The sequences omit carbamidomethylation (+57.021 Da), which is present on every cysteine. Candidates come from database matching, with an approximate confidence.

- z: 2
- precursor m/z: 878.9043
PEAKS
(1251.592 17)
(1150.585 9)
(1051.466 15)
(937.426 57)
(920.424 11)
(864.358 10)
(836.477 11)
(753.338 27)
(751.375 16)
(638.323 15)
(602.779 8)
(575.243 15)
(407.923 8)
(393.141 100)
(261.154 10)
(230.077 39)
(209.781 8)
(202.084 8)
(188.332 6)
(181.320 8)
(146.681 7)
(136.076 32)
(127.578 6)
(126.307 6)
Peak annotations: 136.076 immonium Y, 202.084 a2, 230.077 b2, 261.154 y2, 393.141 b3, 575.243 b5-18, 638.323 y5, 753.338 y6, 937.426 y8, 1051.466 y9, 1251.592 y11
Top candidate: NDYISINPSN(deam)DYVNK
Match probability: 95%
Formula: C76H113N19O29 | Theoretical neutral mass: 1755.7952 Da | Precursor error: -0.6 ppm | Explained intensity: 75% | Taxon: Trichoplusia ni | Residues the ladder does not order: N1-D2, S5-I6, P8-S9, D11-V13, N14-K15

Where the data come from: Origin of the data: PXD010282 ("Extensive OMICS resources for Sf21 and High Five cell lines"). The study covers Spodoptera frugiperda and Trichoplusia ni. Sample conditions: strain: High Five; material: cells; extract: tryptic peptides, high pH reversed-phase prefractionated; method: MaxQuant Andromeda peak list, HCD FTMS. Protease: trypsin. The peak lists were processed by MaxQuant, which moves fragments of known charge to their 1+ m/z.